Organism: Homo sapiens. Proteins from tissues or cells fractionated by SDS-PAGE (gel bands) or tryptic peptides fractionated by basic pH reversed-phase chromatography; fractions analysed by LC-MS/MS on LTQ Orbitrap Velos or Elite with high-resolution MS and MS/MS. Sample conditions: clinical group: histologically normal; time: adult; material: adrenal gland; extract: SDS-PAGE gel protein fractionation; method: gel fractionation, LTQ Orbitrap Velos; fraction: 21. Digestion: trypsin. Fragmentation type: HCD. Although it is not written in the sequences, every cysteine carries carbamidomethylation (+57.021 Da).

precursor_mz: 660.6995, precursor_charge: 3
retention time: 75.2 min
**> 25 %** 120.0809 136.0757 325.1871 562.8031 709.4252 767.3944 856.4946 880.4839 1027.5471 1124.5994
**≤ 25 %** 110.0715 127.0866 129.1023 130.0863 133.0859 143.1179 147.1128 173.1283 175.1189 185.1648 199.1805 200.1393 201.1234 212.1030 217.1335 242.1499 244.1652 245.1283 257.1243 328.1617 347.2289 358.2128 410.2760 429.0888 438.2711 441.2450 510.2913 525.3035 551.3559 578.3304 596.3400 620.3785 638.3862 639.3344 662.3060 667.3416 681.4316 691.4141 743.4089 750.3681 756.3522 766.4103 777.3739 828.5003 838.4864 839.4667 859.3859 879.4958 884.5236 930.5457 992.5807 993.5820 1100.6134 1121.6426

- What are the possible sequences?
  1) IPNILSAFPFLQEYTVK (0.99)

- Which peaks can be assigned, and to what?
  120.08  immonium F
129.10  y1-H2O
130.09  y1-NH3
136.08  immonium Y
147.11  y1
173.13  int(LS-CO)
201.12  int(LS)
212.10  int(PN)
217.13  int(FP-CO)
242.15  int(LQ)
245.13  int(FP)
325.19  b3
347.23  y3
358.21  int(PFL)
410.28  a4
438.27  b4
510.29  y4
525.30  int(PNILS)
551.36  b5
562.80  y9(2+)
596.34  int(PNILSA)
620.38  b6-H2O
638.39  b6
639.33  y5
681.43  a7
691.41  b7-H2O
709.43  b7
750.37  y6-NH3
767.39  y6
828.50  a8
838.49  b8-H2O
839.47  b8-NH3
856.49  b8
880.48  y7
1027.55  y8
1100.61  b10
1124.60  y9

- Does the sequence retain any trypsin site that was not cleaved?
  There are none.

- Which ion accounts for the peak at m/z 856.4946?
  m/z 856.4946 is identified as b8, representing the first 8 residues (IPNILSAF), charge 1+.

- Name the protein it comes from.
  Glutathione S-transferase A4 (GSTA4, O15217), residues 171 to 187.